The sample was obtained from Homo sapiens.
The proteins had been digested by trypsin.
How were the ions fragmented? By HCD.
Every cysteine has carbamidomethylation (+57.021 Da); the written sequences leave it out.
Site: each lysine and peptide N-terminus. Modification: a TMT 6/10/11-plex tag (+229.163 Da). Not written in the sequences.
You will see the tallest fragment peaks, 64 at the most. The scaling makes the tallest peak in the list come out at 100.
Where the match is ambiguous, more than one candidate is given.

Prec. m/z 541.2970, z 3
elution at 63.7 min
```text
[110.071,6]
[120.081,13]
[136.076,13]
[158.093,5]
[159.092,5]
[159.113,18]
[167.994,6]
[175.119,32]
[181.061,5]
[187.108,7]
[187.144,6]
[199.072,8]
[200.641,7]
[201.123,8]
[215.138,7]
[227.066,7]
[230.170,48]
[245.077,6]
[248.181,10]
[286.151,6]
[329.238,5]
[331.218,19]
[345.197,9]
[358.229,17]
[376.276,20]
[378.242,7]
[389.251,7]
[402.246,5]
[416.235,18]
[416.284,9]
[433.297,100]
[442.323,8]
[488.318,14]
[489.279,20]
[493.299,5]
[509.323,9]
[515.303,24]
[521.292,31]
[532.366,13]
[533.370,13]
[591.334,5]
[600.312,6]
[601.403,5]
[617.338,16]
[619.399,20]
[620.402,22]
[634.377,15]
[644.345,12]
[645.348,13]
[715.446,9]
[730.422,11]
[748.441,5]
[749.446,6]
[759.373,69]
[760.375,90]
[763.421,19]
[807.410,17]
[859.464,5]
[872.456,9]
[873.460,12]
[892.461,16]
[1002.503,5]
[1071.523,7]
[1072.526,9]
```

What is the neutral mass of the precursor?
The value is 1620.869 Da, the product of (m/z − 1.00728) and 3.

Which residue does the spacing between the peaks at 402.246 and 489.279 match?
The match is serine (S): gap 87.033, residue mass 87.032.

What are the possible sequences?
1. QYLEELQSVQR 0.99

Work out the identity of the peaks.
Imm-Y	136.076
y(1)-NH3	158.093
y(1)	175.119
tag ion	230.170
y(2)-NH3	286.151
b(1)	358.229
y(3)	402.246
y(4)	489.279
a(2)	493.299
b(2)	521.292
y(5)-NH3	600.312
y(5)	617.338
b(3)	634.377
y(6)	730.422
b(4)	763.421
y(7)	859.464
b(5)	892.461

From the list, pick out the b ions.
b1, b2, b3, b4 and b5.

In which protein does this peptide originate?
Myosin phosphatase Rho-interacting protein (MPRIP, Q6WCQ1), residues 808 to 818.

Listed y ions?
y1, y3, y4, y5, y6 and y7.